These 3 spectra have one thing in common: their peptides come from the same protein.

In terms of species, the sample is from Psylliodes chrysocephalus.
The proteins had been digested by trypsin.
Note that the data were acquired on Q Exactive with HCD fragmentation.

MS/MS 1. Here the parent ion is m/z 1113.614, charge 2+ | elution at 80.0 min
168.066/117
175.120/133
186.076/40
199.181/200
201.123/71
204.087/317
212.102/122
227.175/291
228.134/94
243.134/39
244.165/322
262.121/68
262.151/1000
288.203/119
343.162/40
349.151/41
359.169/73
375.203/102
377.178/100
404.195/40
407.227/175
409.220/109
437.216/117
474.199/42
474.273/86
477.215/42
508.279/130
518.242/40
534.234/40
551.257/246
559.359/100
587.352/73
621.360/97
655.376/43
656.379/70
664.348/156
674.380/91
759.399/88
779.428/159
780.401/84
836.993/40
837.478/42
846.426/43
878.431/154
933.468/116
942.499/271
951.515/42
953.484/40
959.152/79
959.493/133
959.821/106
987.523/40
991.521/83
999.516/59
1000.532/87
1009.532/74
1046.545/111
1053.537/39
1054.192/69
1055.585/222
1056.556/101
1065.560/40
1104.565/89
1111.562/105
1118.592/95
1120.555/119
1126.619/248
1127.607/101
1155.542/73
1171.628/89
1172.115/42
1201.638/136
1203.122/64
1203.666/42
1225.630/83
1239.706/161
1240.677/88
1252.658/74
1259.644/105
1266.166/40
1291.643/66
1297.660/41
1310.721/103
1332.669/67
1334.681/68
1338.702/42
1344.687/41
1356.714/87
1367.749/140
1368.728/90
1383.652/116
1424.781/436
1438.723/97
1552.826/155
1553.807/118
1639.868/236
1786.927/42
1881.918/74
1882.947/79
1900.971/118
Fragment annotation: a2 at 199.181 | b2 at 227.175 | y2 at 244.165 | internal-GGF at 262.121 | internal-GGFS at 349.151 | y3 at 407.227 | y4 at 508.279 | a6 at 559.359 | b6 at 587.352 | y5 at 621.360 | b7-H2O at 656.379 | b7 at 674.380 | y7 at 779.428 | y8 at 942.499 | b11 at 987.523 | y20-H2O²⁺ at 991.521 | y20²⁺ at 1000.532 | y9 at 1055.585 | y10 at 1126.619 | b13 at 1171.628 | y11 at 1239.706 | y12 at 1310.721 | y13 at 1367.749 | y14 at 1424.781 | y15 at 1552.826 | y16 at 1639.868 | y17 at 1786.927 | y19-H2O at 1882.947 | y19 at 1900.971
Sequence: ILVGGFSQGGALALYSALTYPK
P(correct): 99%

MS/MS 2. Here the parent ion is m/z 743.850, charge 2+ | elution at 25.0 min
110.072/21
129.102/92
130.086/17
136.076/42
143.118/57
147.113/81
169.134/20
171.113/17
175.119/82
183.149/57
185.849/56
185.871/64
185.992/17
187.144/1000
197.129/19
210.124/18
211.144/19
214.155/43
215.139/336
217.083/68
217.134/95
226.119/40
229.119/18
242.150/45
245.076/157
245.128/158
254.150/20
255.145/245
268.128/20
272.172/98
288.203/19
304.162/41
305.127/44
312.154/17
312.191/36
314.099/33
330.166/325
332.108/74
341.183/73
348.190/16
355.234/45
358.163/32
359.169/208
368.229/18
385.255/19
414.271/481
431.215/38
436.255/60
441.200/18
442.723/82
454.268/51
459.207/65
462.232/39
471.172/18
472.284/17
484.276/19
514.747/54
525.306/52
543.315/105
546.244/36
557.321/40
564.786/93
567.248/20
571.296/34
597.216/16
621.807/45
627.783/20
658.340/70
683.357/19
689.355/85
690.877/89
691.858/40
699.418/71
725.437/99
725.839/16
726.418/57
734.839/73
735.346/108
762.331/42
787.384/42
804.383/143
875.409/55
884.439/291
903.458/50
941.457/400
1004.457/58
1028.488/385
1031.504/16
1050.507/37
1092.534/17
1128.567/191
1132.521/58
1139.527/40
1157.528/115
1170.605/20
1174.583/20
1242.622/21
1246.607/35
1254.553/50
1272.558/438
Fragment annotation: y1-H2O at 129.102 | y1-NH3 at 130.086 | internal-GI-CO at 143.118 | y1 at 147.113 | internal-GI at 171.113 | a2 at 187.144 | b2-H2O at 197.129 | b2 at 215.139 | internal-ES at 217.083 | internal-LD at 229.119 | internal-DE at 245.076 | b3-H2O at 312.154 | internal-DES-H2O at 314.099 | b3 at 330.166 | internal-DES at 332.108 | internal-LDE at 358.163 | y4 at 414.271 | a4 at 431.215 | b4-H2O at 441.200 | y8²⁺ at 442.723 | b4 at 459.207 | y9-H2O²⁺ at 462.232 | internal-PEDE at 471.172 | y10²⁺ at 514.747 | y5-H2O at 525.306 | y5 at 543.315 | b5 at 546.244 | y12-H2O²⁺ at 627.783 | y6 at 658.340 | prec-H2O²⁺ at 734.839 | prec-H2O²⁺ isotope at 735.346 | y7 at 787.384 | y8 at 884.439 | y9 at 941.457 | y10 at 1028.488 | y11-H2O at 1139.527 | y11 at 1157.528 | y12-H2O at 1254.553 | y12 at 1272.558
Sequence: TLDESGPEDEPGIK
P(correct): 99%

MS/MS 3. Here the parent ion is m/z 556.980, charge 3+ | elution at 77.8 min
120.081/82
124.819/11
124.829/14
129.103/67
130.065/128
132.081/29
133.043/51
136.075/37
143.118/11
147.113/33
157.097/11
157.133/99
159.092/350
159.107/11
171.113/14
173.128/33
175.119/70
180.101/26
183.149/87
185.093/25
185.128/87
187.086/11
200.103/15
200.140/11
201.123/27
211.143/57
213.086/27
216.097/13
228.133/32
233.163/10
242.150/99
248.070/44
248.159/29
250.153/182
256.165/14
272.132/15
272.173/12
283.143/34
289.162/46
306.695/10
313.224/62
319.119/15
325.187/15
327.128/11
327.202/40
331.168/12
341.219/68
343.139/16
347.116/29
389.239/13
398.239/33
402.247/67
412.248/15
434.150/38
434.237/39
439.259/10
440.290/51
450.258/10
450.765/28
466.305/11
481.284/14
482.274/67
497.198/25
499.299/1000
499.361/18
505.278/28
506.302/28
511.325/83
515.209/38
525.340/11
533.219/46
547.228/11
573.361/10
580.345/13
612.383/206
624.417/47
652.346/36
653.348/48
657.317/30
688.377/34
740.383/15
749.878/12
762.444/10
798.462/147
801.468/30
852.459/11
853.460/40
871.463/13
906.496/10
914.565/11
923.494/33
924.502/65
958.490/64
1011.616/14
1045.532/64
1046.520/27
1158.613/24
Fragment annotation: internal-GV-CO at 129.103 | C(cam) immonium at 133.043 | internal-VA-CO at 143.118 | internal-GV at 157.097 | a2 at 157.133 | W immonium at 159.092 | internal-VA at 171.113 | internal-LS-CO at 173.128 | y1 at 175.119 | internal-LP-CO at 183.149 | b2 at 185.128 | internal-LN-CO at 200.140 | internal-LS at 201.123 | internal-LP at 211.143 | internal-LN at 228.133 | b3 at 242.150 | internal-SC(cam) at 248.070 | y4²⁺ at 250.153 | internal-GVV at 256.165 | y2-NH3 at 272.132 | y2 at 289.162 | y5²⁺ at 306.695 | a4 at 313.224 | internal-PLN at 325.187 | internal-AGVV at 327.202 | b4 at 341.219 | internal-C(cam)W at 347.116 | y3 at 402.247 | internal-SC(cam)W at 434.150 | b5 at 440.290 | y4-NH3 at 482.274 | y4 at 499.299 | b6 at 511.325 | y5 at 612.383 | y6 at 798.462 | b9-H2O at 853.460 | b9 at 871.463 | y7 at 958.490 | y8 at 1045.532 | y9 at 1158.613
Sequence: LAGVVALSC(cam)WLPLNR
P(correct): 99%

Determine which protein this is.
palmitoyl-protein hydrolase (PSYICH_LOCUS15624, A0A9P0DER5).

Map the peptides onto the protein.
TLDESGPEDEPGIK (70-83), ILVGGFSQGGALALYSALTYPK (106-127), LAGVVALSCWLPLNR (129-143).

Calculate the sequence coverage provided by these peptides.
51 of its 219 residues (23%).